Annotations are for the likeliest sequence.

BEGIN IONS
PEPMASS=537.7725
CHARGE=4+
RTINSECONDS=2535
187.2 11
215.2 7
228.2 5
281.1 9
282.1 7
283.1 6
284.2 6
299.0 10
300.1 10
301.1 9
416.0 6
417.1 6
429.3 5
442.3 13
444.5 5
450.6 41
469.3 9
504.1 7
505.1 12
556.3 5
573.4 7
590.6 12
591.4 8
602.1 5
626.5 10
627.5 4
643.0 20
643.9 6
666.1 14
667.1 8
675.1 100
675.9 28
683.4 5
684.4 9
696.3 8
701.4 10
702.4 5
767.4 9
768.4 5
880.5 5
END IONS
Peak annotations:
  696.3 y6+
  767.4 y7+
  626.5 y12++
  675.1 y13++
  450.6 y13+++
  215.2 b2+
  442.3 b4+
  573.4 b5+
  701.4 b6+
  556.3 b5-NH3+
  684.4 b6-NH3+
  187.2 a2+
  702.4 b6+ 13C
  768.4 y7+ 13C
Leading candidate: TLLNMQVPAGNELAGM[+15.9949]AHHK 98%
Monoisotopic mass: 2147.0616 Da | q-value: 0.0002 | Source protein: Glucanase (Ccel_0732, B8I7V4) | Location: 439-458 | Organism: Ruminiclostridium cellulolyticum | Observed mass: 2147.061 Da

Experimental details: Sample details: organism: Ruminiclostridium cellulolyticum + Desulfovibrio vulgaris + Methanospirillum hungatei + Methanosaeta concilii; strain: H10 + Hildenborough + JF-1 + GP6; material: cells (quad-culture cell pellet); medium: modified VM medium with 10 g/L cellulose. Peptides were generated by digestion with trypsin. The instrument was LTQ Orbitrap Elite, and the fragmentation method was HCD. MS2 resolution: low (0.5 m/z tolerance).